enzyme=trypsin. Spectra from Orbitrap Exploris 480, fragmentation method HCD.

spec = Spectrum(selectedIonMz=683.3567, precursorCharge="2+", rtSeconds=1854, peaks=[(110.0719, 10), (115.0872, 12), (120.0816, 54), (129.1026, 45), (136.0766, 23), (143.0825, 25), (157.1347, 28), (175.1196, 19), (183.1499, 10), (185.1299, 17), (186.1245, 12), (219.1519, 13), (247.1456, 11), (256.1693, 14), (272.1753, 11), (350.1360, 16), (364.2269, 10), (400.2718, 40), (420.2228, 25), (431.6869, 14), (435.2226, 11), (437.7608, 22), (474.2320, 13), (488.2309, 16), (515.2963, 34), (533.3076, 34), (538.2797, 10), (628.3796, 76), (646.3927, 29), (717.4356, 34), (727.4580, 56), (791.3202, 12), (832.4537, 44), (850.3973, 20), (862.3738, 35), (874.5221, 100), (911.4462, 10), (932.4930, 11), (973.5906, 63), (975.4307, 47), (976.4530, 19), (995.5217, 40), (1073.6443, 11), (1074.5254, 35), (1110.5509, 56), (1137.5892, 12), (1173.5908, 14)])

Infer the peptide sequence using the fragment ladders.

A neutral mass of 1364.699 Da follows from the precursor at m/z 683.3567 with charge 2+.

Reading the y ions from the C-terminus, with water plus a proton (19.018) as the start:
y1 175.1196: +156.1018 = R
y ion 420.2228: +245.1032 = a gap, perhaps M + N
y ion 533.3076: +113.0848 = L/I
y ion 646.3927: +113.0851 = L/I
y ion 717.4356: +71.0429 = A
y ion 832.4537: +115.0181 = D
y ion 995.5217: +163.0680 = Y
y ion 1110.5509: +115.0292 = D
The gap from the last y ion to the whole peptide (MH+) is 255.16, which corresponds to a gap, perhaps R + V

b-ion ladder, read starting at the N-terminus, from a single proton (1.007):
b2 143.0825: +142.0752 = maybe A + A
b3 256.1693: +113.0868 = L/I

Partial sequence: [142.0752 Da]LDYDALL[245.1032 Da]R. Any L could be I.

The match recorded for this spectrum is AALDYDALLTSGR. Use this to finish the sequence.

Gap 142.0752 -> AA (142.074)
Gap 245.1032 -> TSG (245.101)
Whole peptide: calculated 1364.694 Da, measured 1364.699.

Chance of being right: 0.99
Annotation:
  628.3796 y6-H2O
  1110.5509 y10
  832.4537 y8
  995.5217 y9
  717.4356 y7
  533.3076 y5
  515.2963 y5-H2O
  646.3927 y6
  420.2228 y4
  143.0825 b2
  136.0766 Imm-Y
  175.1196 y1
  350.1360 internal YDA
  1173.5908 b12-H2O
  256.1693 b3
  115.0872 a2
Likely co-fragmented peptide: ALGKDM[+15.9949]DDLVVFVLDKPR [z=3] - b2 185.1299, y2 272.1753, y3 400.2718, y7 874.5221, y8 973.5906, b10 1074.5254